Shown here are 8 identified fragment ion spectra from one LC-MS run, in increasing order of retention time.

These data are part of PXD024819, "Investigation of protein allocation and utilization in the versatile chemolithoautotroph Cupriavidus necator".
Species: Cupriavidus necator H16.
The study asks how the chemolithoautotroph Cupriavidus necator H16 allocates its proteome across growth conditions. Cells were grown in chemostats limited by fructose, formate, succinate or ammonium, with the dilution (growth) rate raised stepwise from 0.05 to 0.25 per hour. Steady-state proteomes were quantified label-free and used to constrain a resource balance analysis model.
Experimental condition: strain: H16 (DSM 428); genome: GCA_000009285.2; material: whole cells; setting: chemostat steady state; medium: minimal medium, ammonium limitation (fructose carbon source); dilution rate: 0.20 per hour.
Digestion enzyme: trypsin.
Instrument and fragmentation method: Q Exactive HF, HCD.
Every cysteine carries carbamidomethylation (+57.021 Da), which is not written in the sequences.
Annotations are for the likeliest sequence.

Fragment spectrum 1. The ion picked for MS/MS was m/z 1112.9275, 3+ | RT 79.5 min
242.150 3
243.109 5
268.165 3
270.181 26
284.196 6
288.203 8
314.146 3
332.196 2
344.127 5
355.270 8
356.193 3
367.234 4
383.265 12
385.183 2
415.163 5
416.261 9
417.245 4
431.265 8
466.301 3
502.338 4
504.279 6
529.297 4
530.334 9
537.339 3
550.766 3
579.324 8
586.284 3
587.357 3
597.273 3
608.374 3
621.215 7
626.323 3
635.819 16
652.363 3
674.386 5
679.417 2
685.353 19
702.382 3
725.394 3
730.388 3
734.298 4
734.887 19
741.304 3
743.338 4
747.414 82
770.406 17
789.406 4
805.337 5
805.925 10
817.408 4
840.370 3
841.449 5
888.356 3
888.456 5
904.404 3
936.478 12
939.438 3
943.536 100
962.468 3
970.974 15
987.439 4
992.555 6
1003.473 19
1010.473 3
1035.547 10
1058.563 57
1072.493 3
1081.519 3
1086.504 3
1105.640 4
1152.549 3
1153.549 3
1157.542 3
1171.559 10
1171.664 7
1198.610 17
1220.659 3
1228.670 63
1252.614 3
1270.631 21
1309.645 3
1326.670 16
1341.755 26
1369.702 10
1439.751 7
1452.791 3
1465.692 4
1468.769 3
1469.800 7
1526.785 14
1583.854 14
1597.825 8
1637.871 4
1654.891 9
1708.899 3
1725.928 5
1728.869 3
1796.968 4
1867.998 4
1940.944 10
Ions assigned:
| m/z | ion |
|---|---|
| 288.203 | y2 +LR |
| 416.261 | y3 +Q |
| 579.324 | y4 +Y |
| 747.414 | y6 +PA |
| 943.536 | y8 +PV |
| 1058.563 | y9 +D |
| 1228.670 | y11 +GI |
| 1341.755 | y12 +L |
| 1469.800 | y13 +Q |
| 1583.854 | y14 +N |
| 1654.891 | y15 +A |
| 1725.928 | y16 +A |
| 1796.968 | y17 +A |
| 1867.998 | y18 +A |
| 270.181 | b3 +VVA |
| 383.265 | b4 +L |
| 530.334 | b5 +F |
| 587.357 | b6 +G |
| 702.382 | b7 +D |
| 817.408 | b8 +D |
| 1003.473 | b10 +AD |
| 1171.559 | b12 +PA |
| 1270.631 | b13 +V |
| 1369.702 | b14 +V |
| 1468.769 | b15 +V |
| 730.388 | y6-NH3 |
| 1452.791 | y13-NH3 |
| 1637.871 | y15-NH3 |
| 1708.899 | y16-NH3 |
| 1153.549 | b12-H2O |
| 1252.614 | b13-H2O |
| 355.270 | a4 |
| 502.338 | a5 |
| 674.386 | a7 |
| 242.150 | internal-QL |
| 243.109 | internal-NQ |
| 268.165 | internal-PAV |
| 284.196 | internal-VAL |
| 314.146 | internal-ANQ |
| 332.196 | internal-ALF |
| 356.193 | internal-NQL |
| 367.234 | internal-PAVV |
| 385.183 | internal-AANQ |
| 431.265 | internal-VALF |
| 466.301 | internal-PAVVV |
| 537.339 | internal-PAVVVA |
Best hit: VVALFGDDADPAVVVAAAANQLGIDPVPAYQLR picked at isotope +1
Match confidence: 0.99
Next best: n/a
Calculated monoisotopic mass: 3334.7561 Da | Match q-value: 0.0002 | Source protein: Ribosomal protein L11 methyltransferase (prmA, Q0K6X3)

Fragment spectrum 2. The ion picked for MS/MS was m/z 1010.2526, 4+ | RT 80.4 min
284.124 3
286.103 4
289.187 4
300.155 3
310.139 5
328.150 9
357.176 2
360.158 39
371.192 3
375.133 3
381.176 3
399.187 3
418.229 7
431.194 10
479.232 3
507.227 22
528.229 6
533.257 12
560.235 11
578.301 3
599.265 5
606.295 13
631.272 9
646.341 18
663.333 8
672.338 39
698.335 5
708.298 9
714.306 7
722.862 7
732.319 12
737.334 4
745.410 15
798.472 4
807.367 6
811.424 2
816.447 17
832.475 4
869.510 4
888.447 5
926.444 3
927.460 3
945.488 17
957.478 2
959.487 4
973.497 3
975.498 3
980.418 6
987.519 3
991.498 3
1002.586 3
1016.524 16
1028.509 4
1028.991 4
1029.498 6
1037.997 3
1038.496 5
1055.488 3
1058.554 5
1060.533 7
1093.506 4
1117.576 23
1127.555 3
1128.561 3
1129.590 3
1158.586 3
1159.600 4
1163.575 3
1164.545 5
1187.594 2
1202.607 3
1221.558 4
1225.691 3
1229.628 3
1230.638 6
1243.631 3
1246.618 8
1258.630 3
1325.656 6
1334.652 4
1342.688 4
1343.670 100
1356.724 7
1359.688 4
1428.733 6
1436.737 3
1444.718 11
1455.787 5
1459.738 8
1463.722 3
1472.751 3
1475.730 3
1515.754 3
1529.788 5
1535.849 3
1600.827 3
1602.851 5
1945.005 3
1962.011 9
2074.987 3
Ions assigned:
| m/z | ion |
|---|---|
| 289.187 | y3 +AAK |
| 418.229 | y4 +E |
| 533.257 | y5 +D |
| 646.341 | y6 +L |
| 745.410 | y7 +V |
| 816.447 | y8 +A |
| 945.488 | y9 +E |
| 1016.524 | y10 +A |
| 1117.576 | y11 +T |
| 1246.618 | y12 +E |
| 1343.670 | y13 +P |
| 672.338 | y13(2+) |
| 1444.718 | y14 +T |
| 722.862 | y14(2+) |
| 1515.754 | y15 +A |
| 2074.987 | y20 |
| 1037.997 | y20(2+) |
| 1158.586 | y22(2+) +KL |
| 1436.737 | y28(2+) |
| 360.158 | b3 +DML |
| 507.227 | b4 +F |
| 606.295 | b5 +V |
| 737.334 | b6 +M |
| 980.418 | b8 +NE |
| 1093.506 | b9 +L |
| 1164.545 | b10 +A |
| 1221.558 | b11 +G |
| 1334.652 | b12 +L |
| 1962.011 | b18 |
| 1058.554 | b20(2+) +PG |
| 1325.656 | y13-H2O |
| 663.333 | y13-H2O(2+) |
| 1028.991 | y20-H2O(2+) |
| 1463.722 | y29-NH3(2+) |
| 1187.594 | b22-H2O(2+) |
| 479.232 | a4 |
| 578.301 | a5 |
| 300.155 | internal-GLE |
| 310.139 | internal-TPE-H2O |
| 328.150 | internal-TPE |
| 357.176 | internal-NEL |
| 371.192 | internal-ELAG |
| 375.133 | internal-MNE |
| 399.187 | internal-EATP |
| 431.194 | internal-PGFE |
| 528.229 | internal-PETAE |
| 560.235 | internal-PGFEE |
| 599.265 | internal-PETAEA |
| 631.272 | internal-PGFEEA |
| 1029.498 | y20-H2O(2+) 13C |
| 1038.496 | y20(2+) 13C |
Best hit: DMLFVMNELAGLEAVSKLPGFEEATPETAEAVLDEAAK picked at isotope +2
Match confidence: 0.99
Next best: n/a
Calculated monoisotopic mass: 4034.9745 Da | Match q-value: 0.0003 | Source protein: 3-methylmercaptopropionyl-CoA dehydrogenase (H16_A0816, Q0KDF8)

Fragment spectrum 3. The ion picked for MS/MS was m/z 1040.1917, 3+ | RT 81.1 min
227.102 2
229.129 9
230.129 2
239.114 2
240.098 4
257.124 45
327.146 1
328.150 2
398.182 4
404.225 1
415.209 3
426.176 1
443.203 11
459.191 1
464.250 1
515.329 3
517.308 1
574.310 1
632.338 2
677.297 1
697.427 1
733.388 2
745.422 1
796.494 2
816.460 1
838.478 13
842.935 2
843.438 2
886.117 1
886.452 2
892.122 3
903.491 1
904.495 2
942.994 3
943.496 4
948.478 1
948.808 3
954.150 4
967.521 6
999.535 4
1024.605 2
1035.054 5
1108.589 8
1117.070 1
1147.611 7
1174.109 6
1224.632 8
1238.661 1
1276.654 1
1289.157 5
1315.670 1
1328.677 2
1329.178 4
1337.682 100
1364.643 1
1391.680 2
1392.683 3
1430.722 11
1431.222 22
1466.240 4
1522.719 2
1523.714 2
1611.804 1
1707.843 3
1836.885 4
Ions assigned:
| m/z | ion |
|---|---|
| 515.329 | y5 |
| 838.478 | y8 +PPE |
| 967.521 | y9 +E |
| 842.935 | y15(2+) |
| 942.994 | y17(2+) +VT |
| 999.535 | y18(2+) +L |
| 1035.054 | y19(2+) +A |
| 1108.589 | y20(2+) +F |
| 1174.109 | y21(2+) +M |
| 1224.632 | y22(2+) +T |
| 1289.157 | y23(2+) +E |
| 1337.682 | y24(2+) +P |
| 1430.722 | y25(2+) +W |
| 954.150 | y25(3+) |
| 1466.240 | y26(2+) +A |
| 257.124 | b3 +NAA |
| 443.203 | b4 +W |
| 1328.677 | y24-H2O(2+) |
| 1329.178 | y24-NH3(2+) |
| 239.114 | b3-H2O |
| 240.098 | b3-NH3 |
| 426.176 | b4-NH3 |
| 229.129 | a3 |
| 415.209 | a4 |
| 227.102 | internal-PE |
| 328.150 | internal-PET |
| 459.191 | internal-PETM |
| 677.297 | internal-PETMFA |
| 843.438 | y15(2+) 13C |
| 943.496 | y17(2+) 13C |
| 1431.222 | y25(2+) 13C |
Best hit: NAAWPETMFALVTGFLERDEPPELGVAR picked at isotope +2
Match confidence: 0.99
Next best: n/a
Calculated monoisotopic mass: 3115.5437 Da | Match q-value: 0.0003 | Source protein: NADH pyrophosphatase I of the Nudix family of hydrolases (H16_A2761, Q0K831)

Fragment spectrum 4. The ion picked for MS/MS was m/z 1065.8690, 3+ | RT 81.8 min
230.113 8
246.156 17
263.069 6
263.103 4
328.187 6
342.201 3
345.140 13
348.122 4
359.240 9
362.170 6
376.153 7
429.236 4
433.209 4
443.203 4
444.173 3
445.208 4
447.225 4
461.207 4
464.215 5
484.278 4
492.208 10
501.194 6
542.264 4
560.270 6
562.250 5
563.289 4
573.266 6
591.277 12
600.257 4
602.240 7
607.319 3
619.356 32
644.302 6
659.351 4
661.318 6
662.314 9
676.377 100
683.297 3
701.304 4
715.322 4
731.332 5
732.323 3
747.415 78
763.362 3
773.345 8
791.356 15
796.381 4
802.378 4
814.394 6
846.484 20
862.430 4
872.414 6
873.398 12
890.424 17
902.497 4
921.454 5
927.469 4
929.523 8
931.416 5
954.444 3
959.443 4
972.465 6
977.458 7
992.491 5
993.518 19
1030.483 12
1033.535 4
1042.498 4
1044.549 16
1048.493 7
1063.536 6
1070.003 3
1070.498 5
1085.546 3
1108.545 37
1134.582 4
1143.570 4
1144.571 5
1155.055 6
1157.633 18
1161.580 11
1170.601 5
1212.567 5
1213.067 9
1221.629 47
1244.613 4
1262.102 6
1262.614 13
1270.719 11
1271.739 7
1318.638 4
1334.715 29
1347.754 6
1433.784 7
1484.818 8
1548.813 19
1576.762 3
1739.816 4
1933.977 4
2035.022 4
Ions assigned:
| m/z | ion |
|---|---|
| 246.156 | y2 +AR |
| 359.240 | y3 +L |
| 619.356 | y5 +PY |
| 676.377 | y6 +G |
| 747.415 | y7 +A |
| 846.484 | y8 +V |
| 993.518 | y9 +M[+15.9949] |
| 1108.545 | y10 +D |
| 1221.629 | y11 +L |
| 1334.715 | y12 +I |
| 1433.784 | y13 +V |
| 1548.813 | y14 +D |
| 1933.977 | y19 |
| 2035.022 | y20 +T |
| 230.113 | b2 +TQ |
| 345.140 | b3 +D |
| 492.208 | b4 +F |
| 591.277 | b5 +V |
| 662.314 | b6 +A |
| 791.356 | b7 +E |
| 890.424 | b8 +V |
| 977.458 | b9 +S |
| 1048.493 | b10 +A |
| 1161.580 | b11 +L |
| 659.351 | y6-NH3 |
| 929.523 | y9-CH4SO |
| 1044.549 | y10-CH4SO |
| 1157.633 | y11-CH4SO |
| 1270.719 | y12-CH4SO |
| 1484.818 | y14-CH4SO |
| 573.266 | b5-H2O |
| 644.302 | b6-H2O |
| 773.345 | b7-H2O |
| 872.414 | b8-H2O |
| 873.398 | b8-NH3 |
| 959.443 | b9-H2O |
| 1030.483 | b10-H2O |
| 1143.570 | b11-H2O |
| 1244.613 | b12-H2O |
| 464.215 | a4 |
| 763.362 | a7 |
| 862.430 | a8 |
| 263.069 | internal-DM[+15.9949] |
| 263.103 | internal-DF |
| 328.187 | internal-DVI |
| 342.201 | internal-ILD |
| 362.170 | internal-DFV |
| 376.153 | internal-LDM[+15.9949] |
| 433.209 | internal-DFVA |
| 447.225 | internal-FVAE |
| 1144.571 | b11-H2O 13C |
Best hit: TQDFVAEVSALTGGN[+0.9840]GVDVILDM[+15.9949]VAGPYLAR
Match confidence: 0.90
Next best: n/a
Calculated monoisotopic mass: 3194.5805 Da | Precursor error: +1.4 ppm | Source protein: NAD(P)H-quinone oxidoreductase (H16_A1046, Q0KCT3)

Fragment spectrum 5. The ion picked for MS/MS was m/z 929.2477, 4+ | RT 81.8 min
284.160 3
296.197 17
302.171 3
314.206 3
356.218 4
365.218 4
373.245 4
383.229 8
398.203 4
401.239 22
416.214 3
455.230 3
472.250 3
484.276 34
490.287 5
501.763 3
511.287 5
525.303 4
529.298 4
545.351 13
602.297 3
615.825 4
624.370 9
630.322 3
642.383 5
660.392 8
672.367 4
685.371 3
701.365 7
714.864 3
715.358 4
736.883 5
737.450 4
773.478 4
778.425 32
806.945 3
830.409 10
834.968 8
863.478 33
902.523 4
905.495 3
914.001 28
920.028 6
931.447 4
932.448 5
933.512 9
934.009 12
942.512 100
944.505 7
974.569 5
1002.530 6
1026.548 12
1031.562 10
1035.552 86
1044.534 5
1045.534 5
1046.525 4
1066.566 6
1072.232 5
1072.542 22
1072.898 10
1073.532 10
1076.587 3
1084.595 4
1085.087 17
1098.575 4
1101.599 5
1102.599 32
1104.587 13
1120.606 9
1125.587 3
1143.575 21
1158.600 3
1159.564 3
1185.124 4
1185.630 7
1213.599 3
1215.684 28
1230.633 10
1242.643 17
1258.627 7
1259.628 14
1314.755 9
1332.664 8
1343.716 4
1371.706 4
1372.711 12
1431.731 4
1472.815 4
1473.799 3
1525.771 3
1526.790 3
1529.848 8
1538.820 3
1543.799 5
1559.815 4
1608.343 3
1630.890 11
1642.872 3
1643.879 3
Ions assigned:
| m/z | ion |
|---|---|
| 545.351 | y4 |
| 778.425 | y14(2+) |
| 834.968 | y15(2+) +L |
| 863.478 | y16(2+) +G |
| 914.001 | y17(2+) +T |
| 942.512 | y18(2+) +G |
| 1035.552 | y19(2+) +W |
| 1085.087 | y20(2+) +V |
| 1120.606 | y21(2+) +A |
| 1185.124 | y22(2+) +E |
| 1072.232 | y29(3+) |
| 1104.587 | y30(3+) +P |
| 314.206 | b3 +VTL |
| 401.239 | b4 +S |
| 1002.530 | b9 |
| 1101.599 | b10 +V |
| 1230.633 | b11 +E |
| 1343.716 | b12 +L |
| 1543.799 | b14 +EA |
| 1642.872 | b15 +V |
| 685.371 | y12-H2O(2+) |
| 1538.820 | y14-NH3 |
| 905.495 | y17-NH3(2+) |
| 933.512 | y18-H2O(2+) |
| 1026.548 | y19-H2O(2+) |
| 296.197 | b3-H2O |
| 383.229 | b4-H2O |
| 373.245 | a4 |
| 284.160 | internal-TLS-H2O |
| 302.171 | internal-TLS |
| 455.230 | internal-PPPY |
| 602.297 | internal-PPPYF |
| 701.365 | internal-PPPYFV |
| 934.009 | y18-H2O(2+) 13C |
| 1102.599 | b10 13C |
| 1185.630 | y22(2+) 13C |
| 1643.879 | b15 13C |
Best hit: VTLSPPPYFVELEAVWGTGLPASVEAEVLDTIRR picked at isotope +2
Match confidence: 0.90
Next best: n/a
Calculated monoisotopic mass: 3710.9560 Da | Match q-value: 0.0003 | Source protein: ATP-grasp domain-containing protein (PHG125, Q7WXJ9)

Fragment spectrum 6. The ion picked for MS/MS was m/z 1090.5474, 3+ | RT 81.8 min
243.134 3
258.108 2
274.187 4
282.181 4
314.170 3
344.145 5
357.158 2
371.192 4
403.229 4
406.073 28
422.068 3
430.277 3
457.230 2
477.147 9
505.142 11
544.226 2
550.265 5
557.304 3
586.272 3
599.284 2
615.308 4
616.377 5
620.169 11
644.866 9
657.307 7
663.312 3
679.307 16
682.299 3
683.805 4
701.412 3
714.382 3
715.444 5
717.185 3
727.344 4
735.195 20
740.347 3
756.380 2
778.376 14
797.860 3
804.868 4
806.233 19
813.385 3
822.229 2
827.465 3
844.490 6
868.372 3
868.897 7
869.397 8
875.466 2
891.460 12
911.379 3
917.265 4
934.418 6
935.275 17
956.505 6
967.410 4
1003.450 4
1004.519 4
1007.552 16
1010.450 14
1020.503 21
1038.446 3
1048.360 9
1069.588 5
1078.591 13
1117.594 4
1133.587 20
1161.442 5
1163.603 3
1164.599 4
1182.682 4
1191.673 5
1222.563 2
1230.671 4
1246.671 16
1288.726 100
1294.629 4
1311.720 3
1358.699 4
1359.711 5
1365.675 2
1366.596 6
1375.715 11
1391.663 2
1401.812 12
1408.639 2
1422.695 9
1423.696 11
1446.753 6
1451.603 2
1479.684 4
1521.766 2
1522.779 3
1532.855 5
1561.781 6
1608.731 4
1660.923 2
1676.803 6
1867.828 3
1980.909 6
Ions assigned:
| m/z | ion |
|---|---|
| 430.277 | y4 |
| 616.377 | y6 +SV |
| 715.444 | y7 +V |
| 844.490 | y8 +E |
| 1007.552 | y9 +Y |
| 1078.591 | y10 +A |
| 1191.673 | y11 +L |
| 1288.726 | y12 +P |
| 644.866 | y12(2+) |
| 1401.812 | y13 +L |
| 701.412 | y13(2+) |
| 1532.855 | y14 +M |
| 1660.923 | y15 +Q |
| 911.379 | b8 |
| 1010.450 | b9 +V |
| 1366.596 | b12 +PCV |
| 683.805 | b12(2+) |
| 1479.684 | b13 +L |
| 740.347 | b13(2+) |
| 1608.731 | b14 +E |
| 804.868 | b14(2+) |
| 868.897 | b15(2+) +Q |
| 1867.828 | b16 +M |
| 934.418 | b16(2+) |
| 1980.909 | b17 +L |
| 827.465 | y8-NH3 |
| 282.181 | internal-PLA |
| 357.158 | internal-VPC |
| 371.192 | internal-LEQ |
| 599.284 | internal-PCVLE |
| 727.344 | internal-PCVLEQ |
| 869.397 | b15(2+) 13C |
Best hit: AAWN[+0.9840]AMQHVPCVLEQMLPLAYEVSVLAAR picked at isotope +1
Match confidence: 0.90
Next best: n/a
Calculated monoisotopic mass: 3267.6243 Da | Source protein: N5-carboxyaminoimidazole ribonucleotide synthase (purK, Q0KE51)

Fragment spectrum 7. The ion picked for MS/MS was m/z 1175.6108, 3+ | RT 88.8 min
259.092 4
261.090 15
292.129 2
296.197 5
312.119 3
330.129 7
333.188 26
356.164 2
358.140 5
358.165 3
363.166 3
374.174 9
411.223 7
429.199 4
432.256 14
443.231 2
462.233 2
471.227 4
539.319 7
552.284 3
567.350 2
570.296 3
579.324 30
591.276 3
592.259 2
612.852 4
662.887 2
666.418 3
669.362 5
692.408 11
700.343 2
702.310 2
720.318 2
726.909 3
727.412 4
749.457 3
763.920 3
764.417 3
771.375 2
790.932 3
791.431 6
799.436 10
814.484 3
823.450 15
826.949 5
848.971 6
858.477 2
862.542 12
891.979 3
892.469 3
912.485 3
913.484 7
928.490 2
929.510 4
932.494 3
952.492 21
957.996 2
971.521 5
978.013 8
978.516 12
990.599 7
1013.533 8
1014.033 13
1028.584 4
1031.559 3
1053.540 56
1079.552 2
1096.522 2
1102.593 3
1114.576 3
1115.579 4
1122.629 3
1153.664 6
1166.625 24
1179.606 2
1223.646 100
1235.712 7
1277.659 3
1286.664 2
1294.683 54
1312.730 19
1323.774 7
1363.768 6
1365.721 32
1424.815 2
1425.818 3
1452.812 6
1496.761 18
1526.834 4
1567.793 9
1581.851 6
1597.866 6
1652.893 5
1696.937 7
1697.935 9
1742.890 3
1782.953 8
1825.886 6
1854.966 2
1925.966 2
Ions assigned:
| m/z | ion |
|---|---|
| 333.188 | y3 +TGR |
| 432.256 | y4 +V |
| 579.324 | y5 +F |
| 692.408 | y6 +I |
| 823.450 | y7 +M |
| 952.492 | y8 +E |
| 1053.540 | y9 +T |
| 1166.625 | y10 +I |
| 1223.646 | y11 +G |
| 1294.683 | y12 +A |
| 1365.721 | y13 +A |
| 1496.761 | y14 +M |
| 1567.793 | y15 +A |
| 1825.886 | y17 +EE |
| 261.090 | b2 +EM |
| 374.174 | b3 +L |
| 471.227 | b4 +P |
| 570.296 | b5 +V |
| 669.362 | b6 +V |
| 912.485 | b8 +DK |
| 1122.629 | b10 +PL |
| 1235.712 | b11 +I |
| 1363.768 | b12 +Q |
| 1526.834 | b13 +Y |
| 763.920 | b13(2+) |
| 1597.866 | b14 +A |
| 799.436 | b14(2+) |
| 1696.937 | b15 +V |
| 848.971 | b15(2+) |
| 913.484 | b16(2+) +E |
| 978.013 | b17(2+) +E |
| 1013.533 | b18(2+) +A |
| 1114.576 | b20(2+) +MA |
| 1277.659 | y12-NH3 |
| 356.164 | b3-H2O |
| 552.284 | b5-H2O |
| 443.231 | a4 |
| 259.092 | internal-EE |
| 292.129 | internal-QY |
| 296.197 | internal-PVV |
| 312.119 | internal-EEA-H2O |
| 330.129 | internal-EEA |
| 363.166 | internal-QYA |
| 411.223 | internal-PVVD |
| 429.199 | internal-AVEE |
| 462.233 | internal-QYAV |
| 539.319 | internal-PVVDK |
| 764.417 | b13(2+) 13C |
| 978.516 | b17(2+) 13C |
| 1014.033 | b18(2+) 13C |
| 1697.935 | b15 13C |
Best hit: EMLPVVDKPLIQYAVEEAMAAGITEMIFVTGR picked at isotope +3
Match confidence: 0.99
Next best: n/a
Calculated monoisotopic mass: 3520.8020 Da | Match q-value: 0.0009 | Source protein: UTP--glucose-1-phosphate uridylyltransferase (galU, Q0K840)

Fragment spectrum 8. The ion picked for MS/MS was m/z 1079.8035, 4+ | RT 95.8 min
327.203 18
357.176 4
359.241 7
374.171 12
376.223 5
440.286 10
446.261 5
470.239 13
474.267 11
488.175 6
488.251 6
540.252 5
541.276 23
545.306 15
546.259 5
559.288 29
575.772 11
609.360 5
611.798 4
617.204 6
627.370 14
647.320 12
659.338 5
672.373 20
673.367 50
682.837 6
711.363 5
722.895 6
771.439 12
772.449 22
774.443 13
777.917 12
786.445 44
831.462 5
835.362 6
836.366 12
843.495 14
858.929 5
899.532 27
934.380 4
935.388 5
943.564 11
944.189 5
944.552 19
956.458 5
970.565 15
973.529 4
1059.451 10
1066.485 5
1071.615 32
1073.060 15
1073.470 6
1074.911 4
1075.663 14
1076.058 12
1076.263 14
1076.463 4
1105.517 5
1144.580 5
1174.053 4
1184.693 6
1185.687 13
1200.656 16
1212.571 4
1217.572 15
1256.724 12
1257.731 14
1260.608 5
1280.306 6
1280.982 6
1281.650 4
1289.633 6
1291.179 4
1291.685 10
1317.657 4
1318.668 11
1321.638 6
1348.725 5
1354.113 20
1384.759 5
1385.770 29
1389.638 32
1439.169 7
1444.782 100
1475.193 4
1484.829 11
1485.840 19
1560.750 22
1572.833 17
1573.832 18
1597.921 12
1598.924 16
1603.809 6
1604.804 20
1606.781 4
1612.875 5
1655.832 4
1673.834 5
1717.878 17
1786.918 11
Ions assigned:
| m/z | ion |
|---|---|
| 359.241 | y3 +AIR |
| 474.267 | y4 +D |
| 545.306 | y5 +A |
| 673.367 | y6 +Q |
| 786.445 | y7 +L |
| 899.532 | y8 +I |
| 970.565 | y9 +A |
| 1071.615 | y10 +T |
| 1200.656 | y11 +E |
| 1444.782 | y13 +PF |
| 722.895 | y13(2+) |
| 1572.833 | y14 +Q |
| 627.370 | b6 |
| 774.443 | b7 +F |
| 831.462 | b8 +G |
| 944.552 | b9 +I |
| 1317.657 | b12 +EDE |
| 1560.750 | b15 +AGD |
| 1673.834 | b16 +L |
| 1786.918 | b17 +L |
| 777.917 | y14-H2O(2+) |
| 609.360 | b6-H2O |
| 1655.832 | b16-H2O |
| 357.176 | internal-AGDL |
| 374.171 | internal-PFE |
| 488.175 | internal-DWAD |
| 546.259 | internal-PFETA |
| 659.338 | internal-PFETAI |
| 1318.668 | b12 13C |
| 1573.832 | y14 13C |
Best hit: LLADTLFGIEDEAGDLLQAGIDWADVQPFETAILQADAIR picked at isotope +2
Match confidence: 0.90
Next best: n/a
Calculated monoisotopic mass: 4313.1743 Da | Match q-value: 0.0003 | Source protein: Delta(1)-pyrroline-2-carboxylate reductase family protein (H16_A3673, Q0K5J1)